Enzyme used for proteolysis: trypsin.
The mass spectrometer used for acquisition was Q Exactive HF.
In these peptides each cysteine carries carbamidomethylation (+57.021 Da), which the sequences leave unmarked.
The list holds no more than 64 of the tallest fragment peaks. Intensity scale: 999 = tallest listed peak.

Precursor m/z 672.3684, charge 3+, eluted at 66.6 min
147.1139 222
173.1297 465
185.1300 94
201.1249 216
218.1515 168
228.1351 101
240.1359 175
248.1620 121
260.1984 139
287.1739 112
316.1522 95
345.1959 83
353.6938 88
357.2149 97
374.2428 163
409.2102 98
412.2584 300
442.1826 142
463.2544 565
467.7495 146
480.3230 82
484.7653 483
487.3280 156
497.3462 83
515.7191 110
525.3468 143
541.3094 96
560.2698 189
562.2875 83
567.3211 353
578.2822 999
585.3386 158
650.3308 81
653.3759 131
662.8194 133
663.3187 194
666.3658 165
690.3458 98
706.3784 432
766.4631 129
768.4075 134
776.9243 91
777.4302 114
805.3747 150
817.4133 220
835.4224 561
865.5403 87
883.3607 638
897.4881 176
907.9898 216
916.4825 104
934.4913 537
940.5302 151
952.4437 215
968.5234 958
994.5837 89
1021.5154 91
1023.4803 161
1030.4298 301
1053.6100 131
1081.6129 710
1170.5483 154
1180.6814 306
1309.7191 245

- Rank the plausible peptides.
  - SLDLRPTNALVEKN[+0.9840]GGTTK (0.99)

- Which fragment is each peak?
  578.2822 [y6] | 968.5234 [b9] | 1081.6129 [b10] | 463.2544 [y5] | 835.4224 [y8] | 934.4913 [y9] | 484.7653 [b9(2+)] | 173.1297 [a2] | 706.3784 [y7] | 567.3211 [y16(3+)] | 1180.6814 [b11] | 1309.7191 [b12] | 147.1139 [y1] | 817.4133 [y8-18] | 201.1249 [b2] | 907.9898 [y17(2+)] | 560.2698 [y6-18] | 897.4881 [b8] | 666.3658 [precursor-18(3+)] | 585.3386 [b5] | 940.5302 [a9] | 467.7495 [y9(2+)] | 768.4075 [b14-17(2+)] | 1053.6100 [a10] | 248.1620 [y2] | 777.4302 [b14(2+) iso1] | 916.4825 [y9-18] | 409.2102 [y8-18(2+)] | 357.2149 [int. VEK] | 541.3094 [b10(2+)] | 316.1522 [b3] | 185.1300 [int. AL] | 776.9243 [b14(2+)] | 353.6938 [y7(2+)]